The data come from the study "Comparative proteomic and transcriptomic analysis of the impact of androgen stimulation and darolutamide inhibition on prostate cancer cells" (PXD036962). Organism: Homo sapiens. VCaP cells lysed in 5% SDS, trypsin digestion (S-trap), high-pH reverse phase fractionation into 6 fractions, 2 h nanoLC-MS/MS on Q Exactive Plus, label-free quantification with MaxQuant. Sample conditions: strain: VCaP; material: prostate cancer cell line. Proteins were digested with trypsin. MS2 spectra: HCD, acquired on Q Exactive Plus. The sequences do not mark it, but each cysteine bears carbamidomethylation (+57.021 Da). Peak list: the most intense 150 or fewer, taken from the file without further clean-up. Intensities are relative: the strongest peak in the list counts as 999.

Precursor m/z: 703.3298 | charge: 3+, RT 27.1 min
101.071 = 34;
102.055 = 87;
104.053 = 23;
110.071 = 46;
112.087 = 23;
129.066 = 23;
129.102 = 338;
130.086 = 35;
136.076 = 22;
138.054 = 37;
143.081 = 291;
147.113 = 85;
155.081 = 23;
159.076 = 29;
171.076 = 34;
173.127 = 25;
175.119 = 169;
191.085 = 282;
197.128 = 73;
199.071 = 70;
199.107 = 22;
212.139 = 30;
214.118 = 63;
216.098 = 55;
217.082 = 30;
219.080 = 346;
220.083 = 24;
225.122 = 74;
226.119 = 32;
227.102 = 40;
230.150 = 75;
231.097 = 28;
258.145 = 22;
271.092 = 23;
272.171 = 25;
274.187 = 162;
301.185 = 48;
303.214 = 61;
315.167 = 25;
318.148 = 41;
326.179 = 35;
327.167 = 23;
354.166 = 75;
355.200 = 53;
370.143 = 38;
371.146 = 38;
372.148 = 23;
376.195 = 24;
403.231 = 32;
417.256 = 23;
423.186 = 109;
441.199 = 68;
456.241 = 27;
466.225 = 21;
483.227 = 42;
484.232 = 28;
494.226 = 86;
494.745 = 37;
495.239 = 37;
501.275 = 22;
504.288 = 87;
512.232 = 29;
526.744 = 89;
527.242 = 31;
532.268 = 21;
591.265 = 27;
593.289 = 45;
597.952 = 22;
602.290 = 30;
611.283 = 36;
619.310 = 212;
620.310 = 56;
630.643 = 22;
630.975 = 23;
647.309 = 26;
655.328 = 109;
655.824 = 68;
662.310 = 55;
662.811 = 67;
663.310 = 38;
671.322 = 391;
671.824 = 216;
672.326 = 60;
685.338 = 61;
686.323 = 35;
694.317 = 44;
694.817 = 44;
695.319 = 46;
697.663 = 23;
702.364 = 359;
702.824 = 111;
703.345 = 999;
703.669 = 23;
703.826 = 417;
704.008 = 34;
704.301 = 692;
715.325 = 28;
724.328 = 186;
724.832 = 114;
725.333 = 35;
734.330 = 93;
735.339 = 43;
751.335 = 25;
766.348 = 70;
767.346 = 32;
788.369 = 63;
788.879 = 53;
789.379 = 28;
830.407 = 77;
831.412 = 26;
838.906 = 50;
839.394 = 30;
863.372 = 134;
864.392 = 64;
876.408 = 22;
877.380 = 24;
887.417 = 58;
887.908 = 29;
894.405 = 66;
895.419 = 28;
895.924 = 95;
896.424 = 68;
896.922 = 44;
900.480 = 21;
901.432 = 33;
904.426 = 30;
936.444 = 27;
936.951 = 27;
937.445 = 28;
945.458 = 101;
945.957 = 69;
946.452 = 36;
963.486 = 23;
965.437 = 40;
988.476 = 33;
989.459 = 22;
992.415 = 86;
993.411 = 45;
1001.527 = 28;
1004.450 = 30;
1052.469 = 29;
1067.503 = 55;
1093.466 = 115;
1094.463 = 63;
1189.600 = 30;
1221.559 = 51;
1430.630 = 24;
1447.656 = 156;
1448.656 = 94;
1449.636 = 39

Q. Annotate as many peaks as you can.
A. 102.055 -> immonium E; 104.053 -> immonium M; 112.087 -> immonium R-17; 175.119 -> y_1; 191.085 -> a_2; 219.080 -> b_2; 220.083 -> b_2+i; 274.187 -> y_2; 315.167 -> int. VNT; 318.148 -> b_3; 403.231 -> y_3; 423.186 -> y_7-18^2; 532.268 -> y_4; 611.283 -> y_10^2; 619.310 -> y_5; 620.310 -> y_5+i; 630.643 -> y_16^3; 630.975 -> y_16^3+i; 715.325 -> y_12-18^2; 724.328 -> y_12^2; 724.832 -> y_12^2+i; 725.333 -> y_12^2+2i; 734.330 -> y_6; 735.339 -> y_6+i; 838.906 -> y_14^2; 863.372 -> y_7; 895.924 -> y_15^2; 896.424 -> y_15^2+i; 896.922 -> y_15^2+2i; 936.444 -> y_16-18^2; 936.951 -> y_16-18^2+i; 937.445 -> y_16-18^2+2i; 945.458 -> y_16^2; 945.957 -> y_16^2+i; 946.452 -> y_16^2+2i; 992.415 -> y_8; 993.411 -> y_8+i; 1093.466 -> y_9; 1094.463 -> y_9+i; 1221.559 -> y_10; 1430.630 -> y_12-17; 1447.656 -> y_12; 1448.656 -> y_12+i

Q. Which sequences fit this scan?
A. SMVNTKPEKTEEDSEEVR
Certainty: 0.99